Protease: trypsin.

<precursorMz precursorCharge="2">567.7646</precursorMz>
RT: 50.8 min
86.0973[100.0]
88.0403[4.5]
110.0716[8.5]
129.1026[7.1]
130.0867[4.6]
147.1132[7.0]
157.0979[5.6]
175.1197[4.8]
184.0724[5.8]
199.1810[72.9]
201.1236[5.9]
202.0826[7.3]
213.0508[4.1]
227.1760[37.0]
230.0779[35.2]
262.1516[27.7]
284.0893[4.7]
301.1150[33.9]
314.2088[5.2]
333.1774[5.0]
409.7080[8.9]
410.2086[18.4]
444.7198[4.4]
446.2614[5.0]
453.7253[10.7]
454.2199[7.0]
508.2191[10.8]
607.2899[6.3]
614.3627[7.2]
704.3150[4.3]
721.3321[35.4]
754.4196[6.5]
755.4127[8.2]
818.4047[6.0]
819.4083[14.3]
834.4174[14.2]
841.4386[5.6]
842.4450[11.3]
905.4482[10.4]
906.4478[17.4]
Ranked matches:
  NDAINVMDSR | 99%
Modified residues: none
Calculated monoisotopic mass: 1133.5135 Da
Intensity explained: 51%
Cleavages seen: 7 of 9
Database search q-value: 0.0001
Observed mass: 1133.515 Da
Stretches of unproven order: N1-D2, M7-D8
Peak assignments: 86.10 (imm. L/I), 721.33 (y6), 230.08 (b2), 301.12 (b3), 262.15 (y2), 834.42 (y7), 508.22 (y4), 905.45 (y8), 202.08 (a2), 607.29 (y5), 175.12 (y1), 284.09 (b3-NH3), 88.04 (imm. D), 444.72 (y8-NH3 2+), 213.05 (b2-NH3)
Another precursor seems to contribute: ILSPQM(ox)IGEK (2+, m/z 566.31): 147.11 (y1), 227.18 (b2), 314.21 (b3), 333.18 (y3), 446.26 (y4), 818.40 (y7)